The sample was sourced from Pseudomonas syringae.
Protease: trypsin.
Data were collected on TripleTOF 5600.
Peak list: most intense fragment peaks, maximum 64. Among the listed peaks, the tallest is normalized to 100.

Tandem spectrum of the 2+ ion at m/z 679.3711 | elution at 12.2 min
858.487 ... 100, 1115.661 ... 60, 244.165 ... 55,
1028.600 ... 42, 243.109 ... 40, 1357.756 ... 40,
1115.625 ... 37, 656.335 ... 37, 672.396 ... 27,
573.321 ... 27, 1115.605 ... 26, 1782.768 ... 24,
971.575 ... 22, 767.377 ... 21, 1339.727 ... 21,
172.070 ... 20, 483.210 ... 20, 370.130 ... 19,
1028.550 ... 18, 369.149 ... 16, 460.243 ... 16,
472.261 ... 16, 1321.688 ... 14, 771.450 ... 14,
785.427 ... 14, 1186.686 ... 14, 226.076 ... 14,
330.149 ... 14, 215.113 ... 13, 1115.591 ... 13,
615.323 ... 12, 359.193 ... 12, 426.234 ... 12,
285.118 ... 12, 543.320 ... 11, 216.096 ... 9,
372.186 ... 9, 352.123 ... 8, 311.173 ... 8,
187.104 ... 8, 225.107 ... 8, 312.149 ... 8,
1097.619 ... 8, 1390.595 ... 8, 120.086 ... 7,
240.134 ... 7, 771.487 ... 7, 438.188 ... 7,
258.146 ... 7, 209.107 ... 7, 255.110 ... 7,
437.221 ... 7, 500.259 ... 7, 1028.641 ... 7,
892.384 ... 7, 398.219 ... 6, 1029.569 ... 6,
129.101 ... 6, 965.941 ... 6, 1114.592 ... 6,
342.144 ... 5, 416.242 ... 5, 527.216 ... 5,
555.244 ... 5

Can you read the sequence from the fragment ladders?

The neutral mass is 1356.728 Da for the 2+ precursor at m/z 679.3711.

The y series goes from the C-terminus, and its starting value is water plus a proton (19.018):
y2 244.165: +225.147 = possibly K + P (order not shown)
y3 359.193: +115.028 = D
y4 460.243: +101.050 = T
y5 573.321: +113.078 = L/I
y6 672.396: +99.075 = V
y7 771.450: +99.054 = V
y8 858.487: +87.037 = S
y9 971.575: +113.088 = L/I
y10 1028.600: +57.025 = G
y11 1115.625: +87.025 = S
Delta mass, final y ion to intact peptide (MH+): 242.11 = possibly E + L/I, or N + Q (order not shown)

Here is the b series, read from the N-terminus and starting from a proton (1.007):
b2 172.070: +171.063 = possibly G + N (order not shown)
b3 243.109: +71.039 = A
b ion 785.427: +542.318 = residues left unassigned
b ion 1114.592: +329.165 = residues left unassigned
Last b ion to whole peptide (MH+, less water): 225.13 = possibly K + P (order not shown)

So far the sequence reads <gap 171.063>ASGLSVVLTD<gap 225.147>, with masses in place of the unread parts. L is written for L/I.

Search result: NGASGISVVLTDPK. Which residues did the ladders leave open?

171.063 Da is NG, whose residues add up to 171.064.
225.147 Da is PK, whose residues add up to 225.148.
Whole peptide: calculated 1356.725 Da, measured 1356.728.

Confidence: 99%
Interpreted peaks: 129.101 [y1-H2O], 172.070 [b2], 215.113 [a3], 240.134 [SGI-H2O internal], 243.109 [b3], 244.165 [y2], 258.146 [SGI internal], 359.193 [y3], 369.149 [b5-H2O], 370.130 [b5-NH3], 460.243 [y4], 483.210 [b6-NH3], 573.321 [y5], 672.396 [y6], 771.450 [y7], 785.427 [b9], 858.487 [y8], 971.575 [y9], 1028.600 [y10], 1097.619 [y11-H2O], 1114.592 [b12], 1115.625 [y11], 1186.686 [y12]